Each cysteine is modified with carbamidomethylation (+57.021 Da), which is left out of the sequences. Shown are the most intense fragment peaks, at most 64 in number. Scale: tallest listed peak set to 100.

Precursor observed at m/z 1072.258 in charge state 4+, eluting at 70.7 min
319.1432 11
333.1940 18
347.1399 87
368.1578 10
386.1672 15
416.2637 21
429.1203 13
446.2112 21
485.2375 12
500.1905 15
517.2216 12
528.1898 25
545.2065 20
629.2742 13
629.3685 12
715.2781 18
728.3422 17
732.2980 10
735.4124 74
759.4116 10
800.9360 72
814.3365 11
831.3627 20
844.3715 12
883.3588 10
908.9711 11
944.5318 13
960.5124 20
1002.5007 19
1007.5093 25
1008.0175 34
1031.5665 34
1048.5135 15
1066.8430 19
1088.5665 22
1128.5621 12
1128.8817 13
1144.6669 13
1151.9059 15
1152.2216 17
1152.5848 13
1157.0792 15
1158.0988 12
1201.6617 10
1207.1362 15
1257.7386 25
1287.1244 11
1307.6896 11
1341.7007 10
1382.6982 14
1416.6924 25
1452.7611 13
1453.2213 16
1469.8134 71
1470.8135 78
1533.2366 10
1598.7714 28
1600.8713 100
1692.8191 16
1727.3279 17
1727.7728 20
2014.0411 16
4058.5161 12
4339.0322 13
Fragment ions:
y2	333.19
y8	944.53
y9	1031.57
y10	1144.67
y11	1257.74
y11++	629.37
y13	1469.81
y13++	735.41
y18	2014.04
y18++	1007.51
y22++	1207.14
y26++	1453.22
y27++	1533.24
y28++	1598.77
y31++	1727.33
y31+++	1151.91
b3	347.14
b4	446.21
b7	732.30
b8	831.36
y13-NH3	1452.76
b7-NH3	715.28
b8-NH3	814.34
a3	319.14
VDGN internal	386.17
PTCAD internal	545.21
y18++ iso1	1008.02
y13 iso1	1470.81
Best match: SCVVDGNVASVMCSYNQVN[Deamidated]GKPTCADPDLLSGVIRGEWK selected as M+2
Confidence in the match: low, 55%
Also possible: SCVVDGNVASVMCSYN[Deamidated]QVNGKPTCADPDLLSGVIRGEWK selected as M+2 - very low, 30%; SCVVDGNVASVMCSYNQ[Deamidated]VNGKPTCADPDLLSGVIRGEWK selected as M+2 - very low, 5%

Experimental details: Experimental condition: organism: Arabidopsis thaliana; strain: Columbia; material: submerged culture medium; genotype: wild type; medium: B5 liquid medium with 1% sucrose; extract: Lys-C/trypsin digest. Digested with trypsin. Which instrument and fragmentation? Q Exactive and HCD.